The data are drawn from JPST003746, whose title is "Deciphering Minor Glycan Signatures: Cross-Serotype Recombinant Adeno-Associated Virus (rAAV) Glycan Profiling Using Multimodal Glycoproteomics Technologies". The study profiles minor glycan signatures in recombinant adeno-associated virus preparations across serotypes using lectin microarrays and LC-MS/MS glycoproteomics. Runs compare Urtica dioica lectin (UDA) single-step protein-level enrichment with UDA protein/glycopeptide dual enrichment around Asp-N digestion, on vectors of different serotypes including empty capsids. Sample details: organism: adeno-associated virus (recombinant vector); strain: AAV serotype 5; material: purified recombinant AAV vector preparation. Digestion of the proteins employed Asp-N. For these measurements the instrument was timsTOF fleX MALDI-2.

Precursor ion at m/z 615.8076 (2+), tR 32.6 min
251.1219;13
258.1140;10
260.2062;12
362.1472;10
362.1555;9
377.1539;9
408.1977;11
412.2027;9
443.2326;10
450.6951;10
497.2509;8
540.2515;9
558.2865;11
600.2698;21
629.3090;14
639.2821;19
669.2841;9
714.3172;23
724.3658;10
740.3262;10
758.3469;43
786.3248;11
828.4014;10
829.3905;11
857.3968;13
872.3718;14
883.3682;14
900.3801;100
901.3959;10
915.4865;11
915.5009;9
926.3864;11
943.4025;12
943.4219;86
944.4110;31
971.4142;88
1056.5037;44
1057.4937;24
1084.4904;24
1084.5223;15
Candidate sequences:
1. DAEQRGENALK	very high, 99%
PTMs: none
Chemical formula: C49H83N17O20
Calculated mass: 1229.6000 Da
Error: +0.5 ppm
Cleavages seen: 7 of 10
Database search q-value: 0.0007
Observed mass: 1229.601 Da
Order not shown by the fragments: A2-E3, Q4-R5, G6-E7
Peak annotations: {"450.6951": "b(8)²⁺", "558.2865": "y(10)²⁺", "600.2698": "b(5)", "639.2821": "b(6)-H2O", "786.3248": "b(7)", "883.3682": "b(8)-NH3", "900.3801": "b(8)", "915.5009": "y(8)", "943.4219": "a(9)", "971.4142": "b(9)", "1056.5037": "a(10)", "1084.4904": "b(10)"}